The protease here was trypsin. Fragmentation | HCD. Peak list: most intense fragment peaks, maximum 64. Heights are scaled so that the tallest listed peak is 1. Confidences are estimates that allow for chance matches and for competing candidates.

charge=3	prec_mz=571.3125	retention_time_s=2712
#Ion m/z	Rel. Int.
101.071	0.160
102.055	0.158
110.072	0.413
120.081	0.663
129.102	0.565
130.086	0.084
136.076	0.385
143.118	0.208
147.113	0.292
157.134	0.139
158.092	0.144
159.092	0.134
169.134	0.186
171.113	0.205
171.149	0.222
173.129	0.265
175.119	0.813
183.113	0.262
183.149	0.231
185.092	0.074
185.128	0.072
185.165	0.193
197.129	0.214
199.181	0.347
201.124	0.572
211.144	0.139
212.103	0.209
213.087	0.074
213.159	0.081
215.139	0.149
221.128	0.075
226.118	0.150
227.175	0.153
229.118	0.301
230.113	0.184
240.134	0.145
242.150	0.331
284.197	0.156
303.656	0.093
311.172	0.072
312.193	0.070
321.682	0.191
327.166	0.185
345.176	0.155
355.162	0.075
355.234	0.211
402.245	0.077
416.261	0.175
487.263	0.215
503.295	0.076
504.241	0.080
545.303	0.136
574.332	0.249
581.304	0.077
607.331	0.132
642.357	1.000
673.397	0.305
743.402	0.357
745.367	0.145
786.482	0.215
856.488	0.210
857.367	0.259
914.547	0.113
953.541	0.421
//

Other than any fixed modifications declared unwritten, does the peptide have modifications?
None.

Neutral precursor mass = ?
Computed: 1710.916 Da. Method: (m/z − 1.00728) × 3.

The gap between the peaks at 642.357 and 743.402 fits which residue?
Between the peaks lies a gap of 101.045, matching threonine (T), for which the residue mass is 101.048.

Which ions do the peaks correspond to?
immonium Q (101.07) | immonium E (102.06) | y1-NH3 (158.09) | y1 (175.12) | a2 (201.12) | b2 (229.12) | int TPL (312.19) | y5++ (321.68) | int QTP (327.17) | int PEQ (355.16) | y3 (416.26) | y4 (545.30) | y5 (642.36) | y6 (743.40) | y7 (856.49) | y8 (953.54)

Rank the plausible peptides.
LDVTTQTPLTPEQLR
Confidence in the match: secure